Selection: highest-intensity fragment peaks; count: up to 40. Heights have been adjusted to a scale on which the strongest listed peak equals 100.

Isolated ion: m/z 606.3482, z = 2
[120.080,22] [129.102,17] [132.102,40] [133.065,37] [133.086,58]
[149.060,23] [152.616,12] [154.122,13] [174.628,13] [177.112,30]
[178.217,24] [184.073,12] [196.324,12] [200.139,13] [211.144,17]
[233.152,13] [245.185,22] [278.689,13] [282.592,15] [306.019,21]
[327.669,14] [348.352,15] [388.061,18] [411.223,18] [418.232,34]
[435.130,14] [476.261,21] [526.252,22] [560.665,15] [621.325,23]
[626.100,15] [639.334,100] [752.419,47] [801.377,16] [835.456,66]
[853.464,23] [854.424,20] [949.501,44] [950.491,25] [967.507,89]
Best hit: LPLAEDITNIL
Certainty: 99%
Elemental formula: C55H94N12O18 | Theoretical neutral mass: 1210.6809 Da | Error: +0.8 ppm | Share of listed intensity explained: 50% | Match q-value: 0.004 | From protein: Vitamin D-binding protein (GC, P02774) | Location: 252-262 | Observed mass: 1210.682 Da
Ions assigned: y1 = 132.102; y2 = 245.185; b2 = 211.144; b6 = 639.334; b7 = 752.419; b8 = 853.464; b9 = 967.507; b6-H2O = 621.325; b8-H2O = 835.456; b9-H2O = 949.501; b9-NH3 = 950.491; internal PLAE = 411.223; internal PLAED = 526.252

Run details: The biological material was derived from Homo sapiens. Conditions of this sample: extract: HLA-I bound peptides (immunoprecipitation). No protease digestion was performed before the peptides were measured. Mass spectrometer Orbitrap Fusion Lumos, fragmentation HCD.